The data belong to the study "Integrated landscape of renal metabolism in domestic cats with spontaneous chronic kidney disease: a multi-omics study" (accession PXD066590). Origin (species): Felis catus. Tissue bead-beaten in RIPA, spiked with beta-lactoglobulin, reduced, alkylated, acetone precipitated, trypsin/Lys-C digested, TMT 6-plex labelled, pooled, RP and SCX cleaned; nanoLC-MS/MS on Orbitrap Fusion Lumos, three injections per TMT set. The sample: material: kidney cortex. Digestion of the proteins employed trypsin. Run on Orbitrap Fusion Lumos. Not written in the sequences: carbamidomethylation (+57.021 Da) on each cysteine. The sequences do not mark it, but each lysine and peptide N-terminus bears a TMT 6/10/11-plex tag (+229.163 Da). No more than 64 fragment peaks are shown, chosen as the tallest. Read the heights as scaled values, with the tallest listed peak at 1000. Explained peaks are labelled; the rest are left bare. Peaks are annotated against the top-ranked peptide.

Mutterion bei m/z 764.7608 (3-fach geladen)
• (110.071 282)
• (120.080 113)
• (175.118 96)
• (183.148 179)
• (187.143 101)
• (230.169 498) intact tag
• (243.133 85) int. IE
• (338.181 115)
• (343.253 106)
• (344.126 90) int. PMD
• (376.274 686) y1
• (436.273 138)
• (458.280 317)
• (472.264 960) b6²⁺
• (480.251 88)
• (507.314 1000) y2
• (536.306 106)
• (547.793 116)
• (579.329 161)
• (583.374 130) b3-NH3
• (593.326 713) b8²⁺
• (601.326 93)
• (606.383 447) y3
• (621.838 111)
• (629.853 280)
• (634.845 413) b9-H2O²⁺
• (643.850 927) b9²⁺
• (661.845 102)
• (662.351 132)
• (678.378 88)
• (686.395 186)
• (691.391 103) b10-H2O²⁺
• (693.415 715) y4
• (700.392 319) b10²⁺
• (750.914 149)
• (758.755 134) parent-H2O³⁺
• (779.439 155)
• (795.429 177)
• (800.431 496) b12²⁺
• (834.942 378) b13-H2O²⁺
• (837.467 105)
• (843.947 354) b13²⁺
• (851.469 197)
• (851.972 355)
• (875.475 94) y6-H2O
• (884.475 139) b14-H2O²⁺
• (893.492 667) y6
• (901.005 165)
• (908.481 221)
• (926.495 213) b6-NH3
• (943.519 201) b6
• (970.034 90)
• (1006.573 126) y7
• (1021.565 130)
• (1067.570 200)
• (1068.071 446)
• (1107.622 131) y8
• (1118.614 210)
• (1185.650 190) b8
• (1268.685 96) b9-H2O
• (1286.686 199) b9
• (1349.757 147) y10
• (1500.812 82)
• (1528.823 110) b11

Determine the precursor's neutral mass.
2291.261 Da, which is the difference m/z − 1.00728 multiplied by 3.

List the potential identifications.
TIRPMDIETIEASVMK
Assignment confidence: secure

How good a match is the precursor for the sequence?
Since the calculated m/z is 764.7618, the error works out to -1.3 ppm.

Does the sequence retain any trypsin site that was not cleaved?
It has none.

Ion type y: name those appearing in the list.
y1, y2, y3, y4, y6, y7, y8 and y10.